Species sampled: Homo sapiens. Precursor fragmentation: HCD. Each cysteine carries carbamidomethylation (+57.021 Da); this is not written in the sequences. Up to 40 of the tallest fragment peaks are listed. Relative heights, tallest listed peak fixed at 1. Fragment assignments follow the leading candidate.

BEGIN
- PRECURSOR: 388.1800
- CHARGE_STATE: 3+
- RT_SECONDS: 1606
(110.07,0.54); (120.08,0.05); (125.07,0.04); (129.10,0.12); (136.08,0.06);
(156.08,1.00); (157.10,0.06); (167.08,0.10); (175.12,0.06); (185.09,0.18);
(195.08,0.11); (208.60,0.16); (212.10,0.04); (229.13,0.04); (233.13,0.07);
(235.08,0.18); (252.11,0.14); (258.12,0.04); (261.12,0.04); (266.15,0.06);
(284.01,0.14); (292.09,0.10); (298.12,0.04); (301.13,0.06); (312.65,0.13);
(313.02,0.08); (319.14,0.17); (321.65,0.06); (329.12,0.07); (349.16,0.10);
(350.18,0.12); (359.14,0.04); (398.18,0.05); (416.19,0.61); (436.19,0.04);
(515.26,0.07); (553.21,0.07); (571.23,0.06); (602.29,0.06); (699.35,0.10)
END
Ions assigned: 156.08: y1+; 319.14: y2+; 416.19: y3+; 208.60: y3++; 515.26: y4+; 602.29: y5+; 699.35: y6+; 350.18: y6++; 301.13: y2-H2O+; 398.18: y3-H2O+; 195.08: b2-H2O+; 185.09: a2+; 212.10: PN internal; 233.13: PY-CO internal; 252.11: NH internal; 261.12: PY internal; 349.16: PNH internal; 436.19: NHPS internal; 110.07: immonium H; 136.08: immonium Y
Candidate peptides:
1. DPNHPSVPYH, probability 99%
PTMs: none
Elemental formula: C52H71N15O16
Calculated mass: 1161.5203 Da
Explained intensity: 71%
Backbone bonds with an ion: 6 of 9
Protein match: Alpha-N-acetylgalactosaminide alpha-2,6-sialyltransferase 5 (ST6GALNAC5, Q9BVH7)
Residues: 261-270
Measured neutral mass: 1161.518 Da
Order not shown by the fragments: D1-H4